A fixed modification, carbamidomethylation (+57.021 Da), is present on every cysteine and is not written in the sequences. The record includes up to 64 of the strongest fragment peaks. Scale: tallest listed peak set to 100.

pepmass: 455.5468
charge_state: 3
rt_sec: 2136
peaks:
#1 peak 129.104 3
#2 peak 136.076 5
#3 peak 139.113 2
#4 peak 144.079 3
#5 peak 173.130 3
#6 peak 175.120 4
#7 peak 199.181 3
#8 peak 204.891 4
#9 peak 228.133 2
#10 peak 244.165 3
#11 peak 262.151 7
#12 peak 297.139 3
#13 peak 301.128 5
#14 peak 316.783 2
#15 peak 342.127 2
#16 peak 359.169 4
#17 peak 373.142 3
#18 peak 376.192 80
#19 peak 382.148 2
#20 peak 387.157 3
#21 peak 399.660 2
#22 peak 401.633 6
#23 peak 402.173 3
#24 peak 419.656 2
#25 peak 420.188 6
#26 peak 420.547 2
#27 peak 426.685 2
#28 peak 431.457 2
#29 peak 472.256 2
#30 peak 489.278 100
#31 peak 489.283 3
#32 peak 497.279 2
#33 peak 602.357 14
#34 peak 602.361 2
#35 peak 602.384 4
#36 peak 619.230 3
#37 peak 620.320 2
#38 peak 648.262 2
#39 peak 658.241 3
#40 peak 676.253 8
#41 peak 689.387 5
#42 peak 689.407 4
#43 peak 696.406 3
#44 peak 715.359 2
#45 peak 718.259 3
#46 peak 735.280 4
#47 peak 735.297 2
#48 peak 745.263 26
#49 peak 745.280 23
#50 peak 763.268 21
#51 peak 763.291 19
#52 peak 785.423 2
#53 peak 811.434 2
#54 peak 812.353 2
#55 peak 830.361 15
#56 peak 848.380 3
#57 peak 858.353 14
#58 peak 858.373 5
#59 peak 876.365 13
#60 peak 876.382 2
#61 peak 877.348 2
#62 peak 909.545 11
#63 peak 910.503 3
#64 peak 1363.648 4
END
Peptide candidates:
1. YHTCGGSLLNSR (prob. 99%)
Theoretical neutral mass: 1363.6303 Da
Share of listed intensity explained: 61%
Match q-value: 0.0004
Precursor neutral mass: 1363.619 Da
Fragment matches:
* 175.120 = y1
* 262.151 = y2
* 376.192 = y3
* 489.278 = y4
* 602.361 = y5
* 689.387 = y6
* 301.128 = b2
* 402.173 = b3
* 619.230 = b5
* 676.253 = b6
* 763.291 = b7
* 382.148 = b7^2+
* 876.365 = b8
* 359.169 = y3-NH3
* 472.256 = y4-NH3
* 785.423 = y8-H2O
* 658.241 = b6-H2O
* 745.280 = b7-H2O
* 373.142 = b7-H2O^2+
* 858.353 = b8-H2O
* 228.133 = int. LN
* 136.076 = Imm-Y

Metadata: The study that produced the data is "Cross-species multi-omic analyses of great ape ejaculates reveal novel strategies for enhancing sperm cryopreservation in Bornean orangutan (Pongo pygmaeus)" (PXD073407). Organisms in this study: Pan troglodytes and Pongo pygmaeus. Experimental condition: material: sperm cells. Peptides were generated by digestion with trypsin. What were the spectra measured on? Orbitrap Fusion.